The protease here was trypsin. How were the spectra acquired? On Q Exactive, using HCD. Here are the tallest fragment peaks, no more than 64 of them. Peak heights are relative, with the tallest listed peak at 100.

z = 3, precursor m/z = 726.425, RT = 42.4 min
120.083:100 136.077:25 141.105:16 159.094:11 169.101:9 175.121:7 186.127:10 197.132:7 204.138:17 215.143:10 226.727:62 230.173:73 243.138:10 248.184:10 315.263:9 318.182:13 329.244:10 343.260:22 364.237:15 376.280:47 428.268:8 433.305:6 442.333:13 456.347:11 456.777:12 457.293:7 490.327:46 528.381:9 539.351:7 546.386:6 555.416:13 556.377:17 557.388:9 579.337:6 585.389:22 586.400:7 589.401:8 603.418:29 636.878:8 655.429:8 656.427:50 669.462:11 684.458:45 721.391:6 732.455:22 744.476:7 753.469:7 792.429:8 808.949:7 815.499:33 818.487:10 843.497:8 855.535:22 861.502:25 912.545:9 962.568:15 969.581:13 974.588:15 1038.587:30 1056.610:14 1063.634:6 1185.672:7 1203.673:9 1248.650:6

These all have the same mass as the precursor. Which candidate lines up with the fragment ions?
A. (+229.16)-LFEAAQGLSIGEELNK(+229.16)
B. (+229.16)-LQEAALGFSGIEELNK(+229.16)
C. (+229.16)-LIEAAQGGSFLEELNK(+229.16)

(+229.16)-LIEAAQGGSFLEELNK(+229.16), candidate C. b and y ions matched to peaks: 6 for A, 10 for B and 15 for C.

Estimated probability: 0.99
Fragment matches: 376.280 y1 | 490.327 y2 | 603.418 y3 | 732.455 y4 | 861.502 y5 | 974.588 y6 | 343.260 b1 | 456.347 b2 | 585.389 b3 | 656.427 b4 | 855.535 b6 | 912.545 b7 | 969.581 b8 | 1056.610 b9 | 1203.673 b10 | 586.400 y3-NH3 | 843.497 y5-H2O | 1038.587 b9-H2O | 1185.672 b10-H2O | 315.263 a1 | 557.388 a3 | 215.143 int. IE-CO | 243.138 int. IE | 120.083 immonium F | 230.173 whole tag